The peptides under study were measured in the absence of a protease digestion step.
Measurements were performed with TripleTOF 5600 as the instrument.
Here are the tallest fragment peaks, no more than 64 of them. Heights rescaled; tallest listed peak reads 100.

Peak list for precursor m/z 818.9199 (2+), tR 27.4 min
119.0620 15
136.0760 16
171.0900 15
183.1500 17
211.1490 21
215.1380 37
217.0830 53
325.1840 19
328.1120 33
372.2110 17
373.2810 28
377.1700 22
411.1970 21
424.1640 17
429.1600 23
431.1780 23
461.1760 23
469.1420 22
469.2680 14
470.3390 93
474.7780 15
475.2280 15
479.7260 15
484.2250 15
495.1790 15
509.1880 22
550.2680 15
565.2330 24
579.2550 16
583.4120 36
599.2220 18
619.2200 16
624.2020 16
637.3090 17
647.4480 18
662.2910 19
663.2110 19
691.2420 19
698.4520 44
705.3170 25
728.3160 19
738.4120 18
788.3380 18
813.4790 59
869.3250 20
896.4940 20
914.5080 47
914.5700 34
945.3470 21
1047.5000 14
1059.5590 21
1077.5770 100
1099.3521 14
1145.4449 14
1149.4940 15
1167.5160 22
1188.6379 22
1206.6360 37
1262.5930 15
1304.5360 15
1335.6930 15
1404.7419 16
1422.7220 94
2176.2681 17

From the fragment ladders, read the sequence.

In neutral form, the 2+ precursor at m/z 818.9199 has a mass of 1635.825 Da.

The y series goes from the C-terminus, and its starting value is water plus a proton (19.018):
y(n) 373.2810: +354.2632 = a stretch that the mass alone does not identify
y(n) 470.3390: +97.0580 = P
y(n) 583.4120: +113.0730 = L/I
y(n) 698.4520: +115.0400 = D
y(n) 813.4790: +115.0270 = D
y(n) 914.5080: +101.0290 = T
y(n) 1077.5770: +163.0690 = Y
y(n) 1206.6360: +129.0590 = E
y(n) 1335.6930: +129.0570 = E
y(n) 1422.7220: +87.0290 = S
Step from the last y ion to MH+: 214.11 = maybe D + V; order not shown

The b series goes from the N-terminus, and its starting value is a proton (1.007):
b2 215.1380: +214.1307 = maybe L/I + T; order not shown
b(n) 1167.5160: +952.3780 = a stretch that the mass alone does not identify

These steps get as far as [214.1307 Da]SEEYTDDLP[354.2632 Da], leaving the gaps open. L = Leu or Ile.

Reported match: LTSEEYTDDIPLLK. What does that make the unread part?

LT accounts for the 214.1307 gap (calc. 214.132).
LLK accounts for the 354.2632 gap (calc. 354.263).
Its calculated mass is 1635.824 Da, and the precursor gives 1635.825.

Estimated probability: 99%
Fragment annotation: 1077.5770: y(9); 1422.7220: y(12); 470.3390: y(4); 813.4790: y(7); 217.0830: int SE; 914.5080: y(8); 698.4520: y(6); 215.1380: b(2); 1206.6360: y(10); 583.4120: y(5); 373.2810: y(3); 705.3170: b(6)-H2O; 1188.6379: y(10)-H2O; 1167.5160: b(10); 1059.5590: y(9)-H2O; 896.4940: y(8)-H2O; 136.0760: Imm-Y; 495.1790: int YTDD; 1335.6930: y(11); 1149.4940: b(10)-H2O